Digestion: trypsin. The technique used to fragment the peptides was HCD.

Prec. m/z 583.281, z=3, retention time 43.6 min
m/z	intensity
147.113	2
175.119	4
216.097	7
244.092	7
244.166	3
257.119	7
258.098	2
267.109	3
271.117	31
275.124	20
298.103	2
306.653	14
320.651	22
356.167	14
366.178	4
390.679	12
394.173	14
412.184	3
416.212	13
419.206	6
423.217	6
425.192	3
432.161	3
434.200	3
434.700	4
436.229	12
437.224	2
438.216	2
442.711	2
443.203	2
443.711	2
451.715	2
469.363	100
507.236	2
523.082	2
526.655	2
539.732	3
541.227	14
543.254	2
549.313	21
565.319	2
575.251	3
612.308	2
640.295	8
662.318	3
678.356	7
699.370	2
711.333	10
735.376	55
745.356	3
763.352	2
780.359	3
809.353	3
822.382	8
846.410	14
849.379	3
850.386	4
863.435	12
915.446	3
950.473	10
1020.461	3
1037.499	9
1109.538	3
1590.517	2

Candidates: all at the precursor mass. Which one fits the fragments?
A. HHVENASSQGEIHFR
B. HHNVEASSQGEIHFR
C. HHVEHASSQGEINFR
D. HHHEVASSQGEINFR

Choose D, HHHEVASSQGEINFR.

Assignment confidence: confident
Fragment ions: 175.119: y(1) | 436.229: y(3) | 549.313: y(4) | 678.356: y(5) | 735.376: y(6) | 863.435: y(7) | 950.473: y(8) | 1037.499: y(9) | 275.124: b(2) | 412.184: b(3) | 541.227: b(4) | 271.117: b(4)++ | 640.295: b(5) | 320.651: b(5)++ | 711.333: b(6) | 356.167: b(6)++ | 443.203: b(8)++ | 507.236: b(9)++ | 419.206: y(3)-NH3 | 846.410: y(7)-NH3 | 423.217: y(7)-H2O++ | 394.173: b(3)-H2O | 780.359: b(7)-H2O | 390.679: b(7)-H2O++ | 434.200: b(8)-H2O++ | 216.097: int. SQ | 267.109: int. HE | 366.178: int. HEV